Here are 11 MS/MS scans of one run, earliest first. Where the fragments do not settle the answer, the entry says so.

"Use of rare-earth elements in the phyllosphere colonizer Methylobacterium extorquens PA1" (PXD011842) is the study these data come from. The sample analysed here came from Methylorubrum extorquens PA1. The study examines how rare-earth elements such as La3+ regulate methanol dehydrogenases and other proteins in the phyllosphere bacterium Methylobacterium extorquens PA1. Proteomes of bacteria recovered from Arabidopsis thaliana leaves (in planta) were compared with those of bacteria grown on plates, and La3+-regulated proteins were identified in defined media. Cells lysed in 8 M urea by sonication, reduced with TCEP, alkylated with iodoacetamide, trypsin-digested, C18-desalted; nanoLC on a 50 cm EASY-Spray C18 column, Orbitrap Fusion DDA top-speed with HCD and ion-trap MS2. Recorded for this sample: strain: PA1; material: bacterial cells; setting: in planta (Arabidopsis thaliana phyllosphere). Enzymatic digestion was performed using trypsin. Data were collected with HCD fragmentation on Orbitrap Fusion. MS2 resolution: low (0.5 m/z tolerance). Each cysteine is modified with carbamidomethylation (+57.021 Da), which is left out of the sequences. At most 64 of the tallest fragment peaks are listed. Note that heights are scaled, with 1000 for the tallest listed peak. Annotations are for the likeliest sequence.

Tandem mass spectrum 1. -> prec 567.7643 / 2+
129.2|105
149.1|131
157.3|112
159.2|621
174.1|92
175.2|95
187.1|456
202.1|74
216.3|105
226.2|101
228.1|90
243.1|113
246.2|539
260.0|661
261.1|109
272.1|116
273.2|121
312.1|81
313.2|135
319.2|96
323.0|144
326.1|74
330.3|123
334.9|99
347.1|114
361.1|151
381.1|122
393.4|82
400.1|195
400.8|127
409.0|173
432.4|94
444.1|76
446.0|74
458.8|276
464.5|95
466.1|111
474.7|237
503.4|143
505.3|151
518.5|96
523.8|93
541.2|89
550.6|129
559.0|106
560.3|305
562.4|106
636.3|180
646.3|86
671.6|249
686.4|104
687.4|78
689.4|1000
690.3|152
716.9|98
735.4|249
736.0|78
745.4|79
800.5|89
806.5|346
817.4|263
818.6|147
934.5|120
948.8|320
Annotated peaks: y(1) +R 175.2, y(2) +A 246.2, y(3) +D 361.1, y(4) +A 432.4, y(5) +A 503.4, y(6) +G 560.3, y(7) +Q(+0.98) 689.4, y(8) +Q 817.4, b(2) +SV 187.1, b(7)-NH3 686.4, a(2) 159.2, parent-H2O++ 559.0, y(7) M+1 690.3, y(8) M+1 818.6
Likeliest peptide: SVMQQ(+0.98)GAADAR (confidence 99%)
Theoretical neutral mass: 1133.5135 Da
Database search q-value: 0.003
Neutral mass: 1133.514 Da

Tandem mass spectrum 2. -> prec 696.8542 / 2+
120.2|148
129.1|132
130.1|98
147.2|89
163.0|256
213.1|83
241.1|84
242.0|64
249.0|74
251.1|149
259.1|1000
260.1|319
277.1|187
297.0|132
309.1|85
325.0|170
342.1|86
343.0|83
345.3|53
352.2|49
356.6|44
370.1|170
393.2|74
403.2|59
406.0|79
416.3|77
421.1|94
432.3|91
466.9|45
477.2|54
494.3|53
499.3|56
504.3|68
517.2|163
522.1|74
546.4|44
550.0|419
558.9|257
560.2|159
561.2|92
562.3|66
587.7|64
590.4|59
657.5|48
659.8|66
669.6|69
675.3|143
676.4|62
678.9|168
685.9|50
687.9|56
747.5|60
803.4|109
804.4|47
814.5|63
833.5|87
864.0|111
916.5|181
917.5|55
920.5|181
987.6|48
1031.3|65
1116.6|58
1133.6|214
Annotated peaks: y(1) +K 147.2, y(4) +GDL 432.3, y(6) +GA 560.2, y(7) +N(+0.98) 675.3, y(8) +K 803.4, y(9) +L 916.5, y(10) +A 987.6, y(10)++ 494.3, y(11) +E 1116.6, y(11)++ 558.9, b(2) +FE 277.1, b(3) +E 406.0, b(4) +A 477.2, b(7) +LKN(+0.98) 833.5, b(11) 1133.6, y(1)-H2O 129.1, y(11)-H2O++ 550.0, b(2)-H2O 259.1, a(2) 249.0, parent-H2O++ 687.9, y(7) M+1 676.4, y(8) M+1 804.4, y(9) M+1 917.5
Likeliest peptide: FEEALKN(+0.98)GAGDLK (confidence 95%)
Theoretical neutral mass: 1391.6933 Da
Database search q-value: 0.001
Neutral mass: 1391.694 Da

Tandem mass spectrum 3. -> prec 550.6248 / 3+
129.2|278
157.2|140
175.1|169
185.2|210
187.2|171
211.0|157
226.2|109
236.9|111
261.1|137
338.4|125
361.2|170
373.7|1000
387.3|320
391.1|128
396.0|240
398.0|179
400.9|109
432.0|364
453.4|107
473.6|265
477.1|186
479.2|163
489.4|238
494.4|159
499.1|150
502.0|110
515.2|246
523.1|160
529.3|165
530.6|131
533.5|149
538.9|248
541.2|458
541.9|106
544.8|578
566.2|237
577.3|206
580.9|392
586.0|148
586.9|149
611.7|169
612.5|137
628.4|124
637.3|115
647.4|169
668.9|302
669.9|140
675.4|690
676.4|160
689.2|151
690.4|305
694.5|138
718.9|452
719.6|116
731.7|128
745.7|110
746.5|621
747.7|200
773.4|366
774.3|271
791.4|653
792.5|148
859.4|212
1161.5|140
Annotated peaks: y(1) +R 175.1, y(3) +AD 361.2, y(4) +K 489.4, y(6) +GE 675.4, y(6)++ 338.4, y(7) +A 746.5, y(7)++ 373.7, y(8) +I 859.4, b(4) 577.3, b(5) +L 690.4, b(6) +T 791.4, y(1)-H2O 157.2, y(11)-H2O++ 586.0, b(6)-H2O 773.4, parent-H2O+++ 544.8, y(6) M+1 676.4, y(7) M+1 747.7, b(6) M+1 792.5
Likeliest peptide: (+43.01)-RYVDLTIAGEKADR (confidence 40%); or other (confidence 60%)
Neutral mass: 1648.853 Da

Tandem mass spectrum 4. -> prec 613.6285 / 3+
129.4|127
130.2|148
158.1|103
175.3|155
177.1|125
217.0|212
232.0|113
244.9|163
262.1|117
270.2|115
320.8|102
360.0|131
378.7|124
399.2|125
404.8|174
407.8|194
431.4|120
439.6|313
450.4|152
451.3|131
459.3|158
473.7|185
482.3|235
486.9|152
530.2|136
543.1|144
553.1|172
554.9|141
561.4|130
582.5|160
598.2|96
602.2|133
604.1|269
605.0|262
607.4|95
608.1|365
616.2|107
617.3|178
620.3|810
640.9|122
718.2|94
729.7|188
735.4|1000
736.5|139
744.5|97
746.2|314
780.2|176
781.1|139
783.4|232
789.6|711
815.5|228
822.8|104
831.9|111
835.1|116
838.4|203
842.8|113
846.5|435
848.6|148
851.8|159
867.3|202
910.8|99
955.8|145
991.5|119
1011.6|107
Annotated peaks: y(3) +FQR 450.4, y(5) +GI 620.3, y(6) +N(+0.98) 735.4, y(7) +I 848.6, y(12)++ 746.2, y(13)++ +S 789.6, y(14)++ +N 846.5, b(2) +M(+15.99)N 262.1, b(7)++ 439.6, b(8) +I 991.5, b(9)++ +I 553.1, y(1)-NH3 158.1, y(1) or b(3)++ 175.3, y(6) M+1 736.5
Likeliest peptide: M(+15.99)NSEERDIIN(+0.98)GIFQR (confidence 99%)
Theoretical neutral mass: 1837.8629 Da
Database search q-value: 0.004
Neutral mass: 1837.864 Da

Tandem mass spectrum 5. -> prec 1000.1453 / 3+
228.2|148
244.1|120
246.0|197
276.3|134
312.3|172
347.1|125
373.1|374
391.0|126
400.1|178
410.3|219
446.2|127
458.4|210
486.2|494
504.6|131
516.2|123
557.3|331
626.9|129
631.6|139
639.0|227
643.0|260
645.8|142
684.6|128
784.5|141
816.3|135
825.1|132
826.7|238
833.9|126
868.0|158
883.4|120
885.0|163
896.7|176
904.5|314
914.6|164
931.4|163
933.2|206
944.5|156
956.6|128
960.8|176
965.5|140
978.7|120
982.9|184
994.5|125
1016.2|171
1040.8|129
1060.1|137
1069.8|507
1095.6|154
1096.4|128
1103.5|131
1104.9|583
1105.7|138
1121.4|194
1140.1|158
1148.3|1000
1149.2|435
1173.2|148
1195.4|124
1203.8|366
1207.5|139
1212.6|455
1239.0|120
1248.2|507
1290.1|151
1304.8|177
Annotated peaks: y(2) +AR 246.0, y(8) 816.3, y(17)++ 868.0, y(20)++ +FQQ 1069.8, y(21)++ +A 1104.9, y(22)++ +S 1148.3, y(23)++ +Q 1212.6, y(24)++ +A 1248.2, y(25)++ +L 1304.8, b(4) 391.0, b(16)++ 833.9, y(2)-H2O 228.2, b(4)-H2O 373.1, b(6)-H2O 557.3, b(5)-H2O or y(5)-NH3 486.2, parent-H2O+++ 994.5
Likeliest peptide: EFGGLAQSAFQQSAEN(+0.98)AKSVMQQGAADAR (confidence 35%); or EFGGLAQSAFQQSAENAKSVMQQGAADAR isolated at M+1 (confidence 25%); or EFGGLAQSAFQ(+0.98)QSAENAKSVMQQGAADAR (confidence 5%); or other (confidence 35%)
The extra dalton could be deamidation or an isotope peak.
Neutral mass: 2997.414 Da

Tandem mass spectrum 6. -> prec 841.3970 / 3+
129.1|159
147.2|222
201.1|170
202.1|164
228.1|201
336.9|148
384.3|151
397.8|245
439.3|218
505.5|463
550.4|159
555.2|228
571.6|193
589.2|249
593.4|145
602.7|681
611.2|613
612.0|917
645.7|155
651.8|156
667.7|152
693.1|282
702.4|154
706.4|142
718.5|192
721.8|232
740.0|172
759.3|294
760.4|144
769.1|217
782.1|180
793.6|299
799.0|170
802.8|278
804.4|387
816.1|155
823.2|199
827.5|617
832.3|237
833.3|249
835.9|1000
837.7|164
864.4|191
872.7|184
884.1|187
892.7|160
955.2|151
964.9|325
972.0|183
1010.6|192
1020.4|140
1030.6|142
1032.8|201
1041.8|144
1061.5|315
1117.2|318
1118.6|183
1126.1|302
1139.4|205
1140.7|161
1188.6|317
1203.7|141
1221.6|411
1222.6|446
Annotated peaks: y(1) +K 147.2, y(10) 872.7, y(11)++ +H 505.5, y(13) +PD 1221.6, y(13)++ 611.2, y(20)++ 1032.8, b(7) 759.3, b(10) +GWD 1117.2, b(12)++ +AI 651.8, b(23)++ 1139.4, y(1)-H2O 129.1, y(2)-H2O 228.1, y(19)-H2O++ or b(18)++ 955.2, b(11) or b(24)++ 1188.6, b(7) M+1 760.4
Likeliest peptide: (+43.01)-GTAEGHYGWDAIPDHTTGGGGPVVK (confidence 50%); or other (confidence 50%)
Neutral mass: 2521.169 Da

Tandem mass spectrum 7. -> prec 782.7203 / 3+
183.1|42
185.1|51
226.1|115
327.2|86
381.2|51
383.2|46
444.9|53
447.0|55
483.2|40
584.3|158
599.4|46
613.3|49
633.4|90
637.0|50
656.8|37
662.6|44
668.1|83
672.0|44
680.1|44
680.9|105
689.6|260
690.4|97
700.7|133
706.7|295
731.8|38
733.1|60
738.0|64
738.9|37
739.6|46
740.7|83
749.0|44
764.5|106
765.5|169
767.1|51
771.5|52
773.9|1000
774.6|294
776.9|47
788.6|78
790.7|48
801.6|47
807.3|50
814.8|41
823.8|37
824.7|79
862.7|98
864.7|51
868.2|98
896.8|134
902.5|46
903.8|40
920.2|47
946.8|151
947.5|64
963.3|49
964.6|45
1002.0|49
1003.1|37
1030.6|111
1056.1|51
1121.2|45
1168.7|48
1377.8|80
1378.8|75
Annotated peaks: y(3)++ +QFR 226.1, y(6) +TSY 801.6, y(7) +T 902.5, y(8) +Q 1030.6, y(9)++ +H 584.3, y(11) +PI 1377.8, y(11)++ 689.6, y(17)++ 946.8, y(19)+++ +PQ 706.7, b(3) +(+43.01)-ADP 327.2, b(15)++ 773.9, b(15)-H2O++ 764.5, y(11) M+1 1378.8
Likeliest peptide: (+43.01)-ADPQTGSVAVPIHQTTSYQFR (confidence 90%)
Theoretical neutral mass: 2345.1400 Da
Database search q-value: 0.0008
Neutral mass: 2345.139 Da

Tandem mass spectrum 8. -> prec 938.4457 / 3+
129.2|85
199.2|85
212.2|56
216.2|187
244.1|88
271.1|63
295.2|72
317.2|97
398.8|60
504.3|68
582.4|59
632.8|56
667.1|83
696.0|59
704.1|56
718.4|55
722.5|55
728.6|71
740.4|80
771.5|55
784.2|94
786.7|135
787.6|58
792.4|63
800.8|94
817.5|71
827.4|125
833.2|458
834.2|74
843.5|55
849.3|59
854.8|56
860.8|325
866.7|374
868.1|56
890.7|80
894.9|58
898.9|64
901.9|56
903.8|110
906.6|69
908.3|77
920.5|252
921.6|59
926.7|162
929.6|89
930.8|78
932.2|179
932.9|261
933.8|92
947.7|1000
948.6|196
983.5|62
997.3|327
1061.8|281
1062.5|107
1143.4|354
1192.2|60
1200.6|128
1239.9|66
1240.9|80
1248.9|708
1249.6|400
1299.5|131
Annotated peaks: y(7) 817.5, y(12)++ 718.4, y(13)++ +M 784.2, y(16)++ +PTE 947.7, y(17)++ +V 997.3, y(18)++ +E 1061.8, y(19)++ +Y 1143.4, y(20)+++ +N 800.8, y(21)++ +P 1248.9, y(21)+++ 833.2, y(22)++ +T 1299.5, y(22)+++ 866.7, b(2) +TN 216.2, b(3) +T 317.2, b(18)++ 1062.5, y(8)-NH3 929.6, b(2)-NH3 199.2, a(7) 792.4, parent-H2O+++ 932.2
Likeliest peptide: TNTPNYEVPTEMRDFAEKSVEQAR isolated at M+1 (confidence 60%); or TNTPN(+0.98)YEVPTEMRDFAEKSVEQAR (confidence 35%)
The extra dalton could be deamidation or an isotope peak.
Neutral mass: 2812.315 Da (M+1 peak)

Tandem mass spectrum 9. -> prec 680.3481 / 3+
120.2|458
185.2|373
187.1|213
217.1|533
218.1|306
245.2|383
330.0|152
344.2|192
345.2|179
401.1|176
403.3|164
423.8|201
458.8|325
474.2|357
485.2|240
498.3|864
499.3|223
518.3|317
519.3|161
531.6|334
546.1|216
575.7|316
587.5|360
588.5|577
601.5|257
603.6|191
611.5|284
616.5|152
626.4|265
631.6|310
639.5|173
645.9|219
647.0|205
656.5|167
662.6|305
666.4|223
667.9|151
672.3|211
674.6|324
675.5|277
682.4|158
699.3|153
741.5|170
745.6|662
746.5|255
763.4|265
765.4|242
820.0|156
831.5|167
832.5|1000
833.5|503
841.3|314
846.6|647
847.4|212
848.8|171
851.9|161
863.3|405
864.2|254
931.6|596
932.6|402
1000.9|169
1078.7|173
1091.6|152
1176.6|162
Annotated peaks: y(4) 518.3, y(6) +NI 745.6, y(7) +S 832.5, y(8) +V 931.6, y(9) +F 1078.7, y(10)++ +P 588.5, b(2) +TN(+0.98) 217.1, b(8) 763.4, y(14)-H2O++ 765.4, b(9)-H2O++ 423.8, immonium F 120.2, y(6) M+1 746.5, y(7) M+1 833.5, y(8) M+1 932.6
Likeliest peptide: TN(+0.98)GAFLSATPFVSNINWAK (confidence 98%)
Theoretical neutral mass: 2038.0160 Da
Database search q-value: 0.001
Neutral mass: 2038.022 Da

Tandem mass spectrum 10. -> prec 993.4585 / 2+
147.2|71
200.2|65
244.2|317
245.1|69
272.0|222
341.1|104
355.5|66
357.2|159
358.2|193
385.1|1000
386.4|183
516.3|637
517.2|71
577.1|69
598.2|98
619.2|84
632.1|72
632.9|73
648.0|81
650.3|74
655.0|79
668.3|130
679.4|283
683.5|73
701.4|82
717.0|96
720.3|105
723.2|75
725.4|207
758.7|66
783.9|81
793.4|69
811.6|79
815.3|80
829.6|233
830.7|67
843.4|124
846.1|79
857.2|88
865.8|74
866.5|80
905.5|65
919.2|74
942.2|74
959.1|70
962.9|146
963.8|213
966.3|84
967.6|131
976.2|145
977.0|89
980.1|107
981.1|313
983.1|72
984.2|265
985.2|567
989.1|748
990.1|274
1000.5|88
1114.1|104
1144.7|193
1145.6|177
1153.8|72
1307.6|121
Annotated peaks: y(1) +K 147.2, y(3) +NP 358.2, y(7) 829.6, y(9) +GN 1000.5, y(11) +GS 1144.7, y(12) +Y 1307.6, b(2) +(+43.01)-LD 272.0, b(3) +L 385.1, b(4) +M 516.3, b(5) +Y 679.4, y(3)-NH3 341.1, y(7)-H2O 811.6, a(3) 357.2, y(2) or a(2) 244.2, parent-H2O++ 984.2, b(4) M+1 517.2, y(7) M+1 830.7, y(11) M+1 1145.6
Likeliest peptide: (+43.01)-LDLMYYGSGNPSTWNPK (confidence 90%)
Theoretical neutral mass: 1984.8989 Da
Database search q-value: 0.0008
Neutral mass: 1984.902 Da

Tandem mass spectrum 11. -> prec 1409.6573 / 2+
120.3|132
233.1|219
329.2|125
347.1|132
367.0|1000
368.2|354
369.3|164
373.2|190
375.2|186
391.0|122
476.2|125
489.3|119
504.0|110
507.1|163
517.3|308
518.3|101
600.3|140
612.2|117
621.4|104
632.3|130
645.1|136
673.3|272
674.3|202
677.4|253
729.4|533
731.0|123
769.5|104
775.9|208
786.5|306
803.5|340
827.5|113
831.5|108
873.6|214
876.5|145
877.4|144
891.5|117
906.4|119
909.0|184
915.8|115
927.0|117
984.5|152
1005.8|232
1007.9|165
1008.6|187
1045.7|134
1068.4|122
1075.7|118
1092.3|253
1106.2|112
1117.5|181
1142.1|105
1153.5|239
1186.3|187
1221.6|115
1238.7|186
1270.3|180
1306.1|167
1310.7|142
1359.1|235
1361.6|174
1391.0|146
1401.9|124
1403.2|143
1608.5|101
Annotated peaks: y(3) +GDR 347.1, y(5) +LG 517.3, y(6) +D 632.3, y(7) +P 729.4, y(8) +F 876.5, y(17)++ 909.0, y(19)++ +PT 1007.9, b(3) +LFN 375.2, y(3)-H2O 329.2, y(24)-H2O++ 1270.3, b(6)-NH3 673.3, b(7)-NH3 786.5, b(9)-NH3 984.5, a(2) 233.1, b(7) or y(14)++ 803.5, y(5) M+1 518.3
Likeliest peptide: LFNEEGIPTGGPGWDEIEFPDLGGDR isolated at M+1 (confidence 90%)
Theoretical neutral mass: 2816.2930 Da
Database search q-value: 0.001
Neutral mass: 2817.300 Da (M+1 peak)